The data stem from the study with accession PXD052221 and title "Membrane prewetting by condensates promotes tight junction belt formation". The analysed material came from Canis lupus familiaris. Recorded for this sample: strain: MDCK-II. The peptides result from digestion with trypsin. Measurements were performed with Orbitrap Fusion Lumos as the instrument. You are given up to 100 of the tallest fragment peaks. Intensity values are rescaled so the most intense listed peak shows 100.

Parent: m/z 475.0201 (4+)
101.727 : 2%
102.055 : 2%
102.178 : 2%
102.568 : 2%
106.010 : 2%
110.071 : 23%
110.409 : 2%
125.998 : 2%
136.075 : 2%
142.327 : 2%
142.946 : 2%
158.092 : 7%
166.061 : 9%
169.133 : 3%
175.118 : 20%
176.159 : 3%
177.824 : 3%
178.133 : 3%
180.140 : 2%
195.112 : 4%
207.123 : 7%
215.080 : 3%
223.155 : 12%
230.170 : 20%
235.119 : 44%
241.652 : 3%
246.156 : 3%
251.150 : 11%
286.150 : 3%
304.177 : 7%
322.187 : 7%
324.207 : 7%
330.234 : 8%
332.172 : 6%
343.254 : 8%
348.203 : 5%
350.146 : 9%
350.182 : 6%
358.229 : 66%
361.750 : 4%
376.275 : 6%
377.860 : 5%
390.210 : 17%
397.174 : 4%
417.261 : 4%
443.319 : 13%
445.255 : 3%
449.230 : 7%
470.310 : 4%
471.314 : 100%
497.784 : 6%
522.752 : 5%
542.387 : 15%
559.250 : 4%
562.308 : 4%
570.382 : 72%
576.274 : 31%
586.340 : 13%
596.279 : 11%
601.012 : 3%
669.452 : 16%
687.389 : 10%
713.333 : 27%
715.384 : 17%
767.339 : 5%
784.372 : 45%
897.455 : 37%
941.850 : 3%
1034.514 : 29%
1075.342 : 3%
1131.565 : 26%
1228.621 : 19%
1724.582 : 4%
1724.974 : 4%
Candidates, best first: {"(tmt)-QLVVPPHLAHGESGAR": "99%"}
Explained intensity: 79%
Backbone bonds with an ion: 13 of 15
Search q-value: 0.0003
Observed mass: 1896.051 Da
Stretches of unproven order: G11-E12, S13-G14
Assigned peaks:
| m/z | ion |
|---|---|
| 175.12 | y1 |
| 246.16 | y2 |
| 390.21 | y4 |
| 576.27 | y6 |
| 713.33 | y7 |
| 784.37 | y8 |
| 897.46 | y9 |
| 449.23 | y9^2+ |
| 1034.51 | y10 |
| 1131.57 | y11 |
| 377.86 | y11^3+ |
| 1228.62 | y12 |
| 358.23 | b1 |
| 471.31 | b2 |
| 570.38 | b3 |
| 669.45 | b4 |
| 158.09 | y1-NH3 |
| 286.15 | y3-NH3 |
| 559.25 | y6-NH3 |
| 767.34 | y8-NH3 |
| 330.23 | a1 |
| 443.32 | a2 |
| 542.39 | a3 |
| 195.11 | int. PP |
| 207.12 | int. PH-CO |
| 223.16 | int. HL-CO |
| 235.12 | int. PH |
| 251.15 | int. HL |
| 322.19 | int. HLA |
| 332.17 | int. PPH |
| 348.20 | int. PHL |
| 445.26 | int. PPHL |
| 102.06 | imm E |
| 110.07 | imm H |
| 230.17 | intact tag |